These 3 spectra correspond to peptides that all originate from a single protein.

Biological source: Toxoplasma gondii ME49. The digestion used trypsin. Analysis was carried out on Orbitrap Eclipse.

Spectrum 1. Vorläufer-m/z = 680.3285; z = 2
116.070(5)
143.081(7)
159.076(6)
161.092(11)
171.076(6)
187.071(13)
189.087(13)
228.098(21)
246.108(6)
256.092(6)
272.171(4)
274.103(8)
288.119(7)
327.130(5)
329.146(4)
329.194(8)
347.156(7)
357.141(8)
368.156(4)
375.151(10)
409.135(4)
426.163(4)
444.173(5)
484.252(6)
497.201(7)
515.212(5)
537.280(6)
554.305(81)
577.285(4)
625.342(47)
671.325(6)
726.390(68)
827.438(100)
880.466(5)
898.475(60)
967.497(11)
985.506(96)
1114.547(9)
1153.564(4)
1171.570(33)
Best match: STGESATTAPQGPR
Confidence in the match: high
Runners-up: none in contention
Peaks accounted for: 272.171 -> y2; 329.194 -> y3; 554.305 -> y5; 625.342 -> y6; 726.390 -> y7; 827.438 -> y8; 898.475 -> y9; 985.506 -> y10; 1114.547 -> y11; 1171.570 -> y12; 189.087 -> b2; 246.108 -> b3; 375.151 -> b4; 537.280 -> y5-NH3; 880.466 -> y9-H2O; 967.497 -> y10-H2O; 484.252 -> y10-H2O²⁺; 1153.564 -> y12-H2O; 577.285 -> y12-H2O²⁺; 171.076 -> b2-H2O; 228.098 -> b3-H2O; 357.141 -> b4-H2O; 444.173 -> b5-H2O; 515.212 -> b6-H2O; 161.092 -> a2; 347.156 -> a4; 671.325 -> precursor-H2O²⁺; 159.076 -> TG internal; 187.071 -> GE internal; 256.092 -> GES-H2O internal; 274.103 -> GES internal; 288.119 -> TGE internal

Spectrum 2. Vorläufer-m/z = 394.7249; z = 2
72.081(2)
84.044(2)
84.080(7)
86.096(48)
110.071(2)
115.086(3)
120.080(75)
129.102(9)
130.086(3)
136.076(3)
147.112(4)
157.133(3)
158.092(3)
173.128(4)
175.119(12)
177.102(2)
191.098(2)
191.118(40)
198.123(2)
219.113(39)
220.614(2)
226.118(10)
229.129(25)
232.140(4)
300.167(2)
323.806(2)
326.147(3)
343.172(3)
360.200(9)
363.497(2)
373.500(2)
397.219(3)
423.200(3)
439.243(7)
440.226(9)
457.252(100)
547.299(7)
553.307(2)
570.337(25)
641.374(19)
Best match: FALPQGR
Confidence in the match: high
Runners-up: none in contention
Peaks accounted for: 175.119 -> y1; 232.140 -> y2; 360.200 -> y3; 457.252 -> y4; 229.129 -> y4²⁺; 570.337 -> y5; 641.374 -> y6; 219.113 -> b2; 158.092 -> y1-NH3; 343.172 -> y3-NH3; 439.243 -> y4-H2O; 440.226 -> y4-NH3; 220.614 -> y4-NH3²⁺; 553.307 -> y5-NH3; 191.118 -> a2; 198.123 -> PQ-CO internal; 226.118 -> PQ internal; 84.044 -> imm Q-NH3; 86.096 -> imm L/I; 120.080 -> imm F

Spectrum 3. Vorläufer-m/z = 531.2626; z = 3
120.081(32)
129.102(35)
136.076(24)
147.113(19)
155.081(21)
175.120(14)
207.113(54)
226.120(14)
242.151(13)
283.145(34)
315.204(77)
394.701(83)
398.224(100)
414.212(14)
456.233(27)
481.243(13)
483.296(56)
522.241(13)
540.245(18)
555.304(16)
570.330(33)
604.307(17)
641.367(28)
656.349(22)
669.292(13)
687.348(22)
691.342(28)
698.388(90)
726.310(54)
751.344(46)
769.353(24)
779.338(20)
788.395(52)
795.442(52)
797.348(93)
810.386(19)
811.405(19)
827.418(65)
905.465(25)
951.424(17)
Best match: TTEHAEGAPGASPAPAK
Confidence in the match: high
Runners-up: none in contention
Peaks accounted for: 147.113 -> y1; 315.204 -> y3; 483.296 -> y5; 242.151 -> y5²⁺; 570.330 -> y6; 641.367 -> y7; 698.388 -> y8; 795.442 -> y9; 398.224 -> y9²⁺; 540.245 -> b5; 669.292 -> b6; 726.310 -> b7; 797.348 -> b8; 951.424 -> b10; 129.102 -> y1-H2O; 779.338 -> b8-H2O; 769.353 -> a8; 155.081 -> PG internal; 226.120 -> GAP internal; 481.243 -> PGASPA internal

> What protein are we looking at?
MIF4G domain-containing protein (TGME49_269180, S8GIM9).